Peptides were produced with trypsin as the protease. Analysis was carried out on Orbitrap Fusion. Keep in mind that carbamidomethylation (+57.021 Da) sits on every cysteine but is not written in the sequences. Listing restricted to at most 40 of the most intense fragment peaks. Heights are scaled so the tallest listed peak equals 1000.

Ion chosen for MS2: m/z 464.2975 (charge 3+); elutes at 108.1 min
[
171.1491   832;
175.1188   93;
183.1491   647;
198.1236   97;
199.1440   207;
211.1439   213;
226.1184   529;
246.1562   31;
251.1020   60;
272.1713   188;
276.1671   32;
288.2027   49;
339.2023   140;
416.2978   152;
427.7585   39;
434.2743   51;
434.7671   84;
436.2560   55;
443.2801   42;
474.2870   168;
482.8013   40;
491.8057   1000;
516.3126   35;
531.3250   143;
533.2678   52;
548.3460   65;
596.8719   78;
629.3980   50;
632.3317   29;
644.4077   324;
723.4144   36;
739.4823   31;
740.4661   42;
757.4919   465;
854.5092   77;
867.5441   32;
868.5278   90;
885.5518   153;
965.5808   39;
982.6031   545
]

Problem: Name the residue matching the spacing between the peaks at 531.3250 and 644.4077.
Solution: The residue mass of leucine or isoleucine (L/I) is 113.0841, which matches the gap of 113.0827.

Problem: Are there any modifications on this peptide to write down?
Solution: No reportable modification.

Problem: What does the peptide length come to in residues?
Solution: 12 residues long.

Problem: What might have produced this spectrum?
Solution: VVPLPQILDRLK (99%)

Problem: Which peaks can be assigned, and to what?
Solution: 416.2978 -> y3; 531.3250 -> y4; 644.4077 -> y5; 757.4919 -> y6; 885.5518 -> y7; 443.2801 -> y7^2; 982.6031 -> y8; 491.8057 -> y8^2; 548.3460 -> y9^2; 596.8719 -> y10^2; 199.1440 -> b2; 739.4823 -> y6-18; 740.4661 -> y6-17; 867.5441 -> y7-18; 868.5278 -> y7-17; 434.2743 -> y7-18^2; 434.7671 -> y7-17^2; 965.5808 -> y8-17; 482.8013 -> y8-18^2; 171.1491 -> a2; 183.1491 -> PL-28 internal; 198.1236 -> PQ-28 internal; 211.1439 -> PL internal; 226.1184 -> PQ internal; 339.2023 -> LPQ internal; 436.2560 -> PLPQ internal; 723.4144 -> PQILDR internal

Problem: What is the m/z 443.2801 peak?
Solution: The ion y7^2 gives the peak at m/z 443.2801; it corresponds to the last 7 residues (QILDRLK), charge 2+.